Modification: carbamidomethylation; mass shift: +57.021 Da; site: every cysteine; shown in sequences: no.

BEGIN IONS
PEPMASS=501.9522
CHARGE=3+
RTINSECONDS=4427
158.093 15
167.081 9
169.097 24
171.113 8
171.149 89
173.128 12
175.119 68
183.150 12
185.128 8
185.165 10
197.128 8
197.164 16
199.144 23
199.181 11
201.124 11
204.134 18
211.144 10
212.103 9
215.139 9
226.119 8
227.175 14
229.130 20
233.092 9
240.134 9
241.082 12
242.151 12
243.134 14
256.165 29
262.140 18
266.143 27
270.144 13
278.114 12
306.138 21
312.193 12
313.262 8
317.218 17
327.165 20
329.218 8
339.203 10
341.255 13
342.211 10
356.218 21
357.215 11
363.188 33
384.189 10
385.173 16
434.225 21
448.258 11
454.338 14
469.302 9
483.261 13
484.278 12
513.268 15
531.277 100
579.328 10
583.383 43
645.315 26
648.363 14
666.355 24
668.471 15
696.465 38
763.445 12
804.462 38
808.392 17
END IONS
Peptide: KVILEIYNPATDK
Reliability: 99%
Monoisotopic mass: 1502.8344 Da | Share of listed intensity explained: 38% | Bonds covered: 9 of 12 | From protein: Bacterial HORMA domain-containing protein (Rmet_2341, Q1LKV8) | Protein's organism: Cupriavidus metallidurans | Observed mass: 1502.835 Da
Fragment matches: y2 +DK 262.140 | y3 +T 363.188 | y4 +A 434.225 | y5 +P 531.277 | y5^2 266.143 | y6 +N 645.315 | y7 +Y 808.392 | b3 +KVI 341.255 | b4 +L 454.338 | b5 +E 583.383 | b6 +I 696.465 | y5-H2O 513.268 | b2-NH3 211.144 | a3 313.262 | a6 668.471 | internal PAT 270.144 | internal ILE 356.218 | internal NPAT 384.189 | internal PATD 385.173 | internal ILEI 469.302
Likely also present: VVGVTVMIGK [z=2] - b2 199.144 | y2 204.134 | b3 256.165 | y3 317.218 | y4 448.258 | y8 804.462

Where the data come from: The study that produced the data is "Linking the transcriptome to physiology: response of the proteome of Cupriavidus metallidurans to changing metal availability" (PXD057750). Species of origin: Cupriavidus metallidurans CH34. The sample: medium: Tris-buffered mineral salt medium with sodium gluconate. The peptides come from proteins digested with trypsin. Fragmentation: HCD; instrument: Orbitrap Exploris 480.